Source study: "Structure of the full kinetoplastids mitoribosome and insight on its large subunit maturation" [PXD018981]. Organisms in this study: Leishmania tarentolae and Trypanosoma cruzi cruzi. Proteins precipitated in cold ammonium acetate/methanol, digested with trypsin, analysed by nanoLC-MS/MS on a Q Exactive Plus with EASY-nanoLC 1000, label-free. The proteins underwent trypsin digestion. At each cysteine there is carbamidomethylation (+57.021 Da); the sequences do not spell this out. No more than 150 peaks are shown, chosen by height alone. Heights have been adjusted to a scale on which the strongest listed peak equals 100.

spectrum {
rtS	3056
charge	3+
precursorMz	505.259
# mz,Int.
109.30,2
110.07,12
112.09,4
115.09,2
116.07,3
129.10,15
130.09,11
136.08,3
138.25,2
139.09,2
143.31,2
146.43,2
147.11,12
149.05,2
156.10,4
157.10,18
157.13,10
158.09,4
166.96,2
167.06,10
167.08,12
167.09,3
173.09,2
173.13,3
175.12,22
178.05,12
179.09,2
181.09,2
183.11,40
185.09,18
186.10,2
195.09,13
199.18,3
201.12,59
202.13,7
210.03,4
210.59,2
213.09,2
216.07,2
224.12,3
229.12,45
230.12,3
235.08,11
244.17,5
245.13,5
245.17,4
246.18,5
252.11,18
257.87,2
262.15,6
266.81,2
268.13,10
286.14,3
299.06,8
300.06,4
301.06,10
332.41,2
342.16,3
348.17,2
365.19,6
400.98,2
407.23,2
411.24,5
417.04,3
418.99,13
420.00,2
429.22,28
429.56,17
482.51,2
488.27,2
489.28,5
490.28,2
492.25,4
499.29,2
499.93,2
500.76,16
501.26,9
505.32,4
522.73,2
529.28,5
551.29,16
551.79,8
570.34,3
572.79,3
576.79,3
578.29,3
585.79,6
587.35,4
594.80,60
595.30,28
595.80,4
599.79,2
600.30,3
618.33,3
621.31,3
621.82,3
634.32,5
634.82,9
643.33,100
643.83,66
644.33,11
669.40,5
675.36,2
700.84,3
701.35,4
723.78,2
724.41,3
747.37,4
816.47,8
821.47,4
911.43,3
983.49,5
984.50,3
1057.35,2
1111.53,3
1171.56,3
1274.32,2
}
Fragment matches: {"643.33": "y11²⁺", "643.83": "y11²⁺ 13C", "594.80": "y10²⁺", "201.12": "a2", "229.12": "b2", "595.30": "y10²⁺ 13C", "429.22": "y11³⁺", "175.12": "y1", "157.10": "internal PS-CO", "185.09": "internal PS", "429.56": "y11³⁺ 13C", "500.76": "y8²⁺", "551.29": "y9²⁺", "167.08": "internal PS-H2O", "644.33": "y11²⁺ 13C2", "268.13": "internal PST-H2O", "501.26": "y8²⁺ 13C", "634.82": "y11-NH3²⁺", "551.79": "y9²⁺ 13C", "202.13": "a2 13C", "585.79": "y10-H2O²⁺", "262.15": "y2", "489.28": "y4", "983.49": "y8-NH3", "245.13": "y2-NH3", "634.32": "y11-H2O²⁺", "747.37": "y6", "492.25": "y8-NH3²⁺", "595.80": "y10²⁺ 13C2", "158.09": "y1-NH3", "112.09": "immonium R-NH3", "286.14": "internal PST", "230.12": "b2 13C", "984.50": "y8-NH3 13C", "700.84": "y12²⁺", "213.09": "internal DP", "490.28": "y4 13C", "186.10": "internal PS 13C"}
Ranking: {"LDPSTPREENISR": "almost certain"}
Formula: C62H104N20O24 | Calculated monoisotopic mass: 1512.7532 Da | Cleavages seen: 9 of 12 | Source protein: Uncharacterized protein (LtaPh_2822600, A0A640KM97) | Organism: Leishmania tarentolae | Measured neutral mass: 1512.755 Da | Residues whose order the peaks leave open: P6-R7, N10-I11
Likely interfering peptide: NHLLTNPHNNIVK, 3+, precursor 505.28. Ions: y1 147.11, y2 246.18, b2 252.11, b3 365.19, y5 587.35, y6 724.41, y7 821.47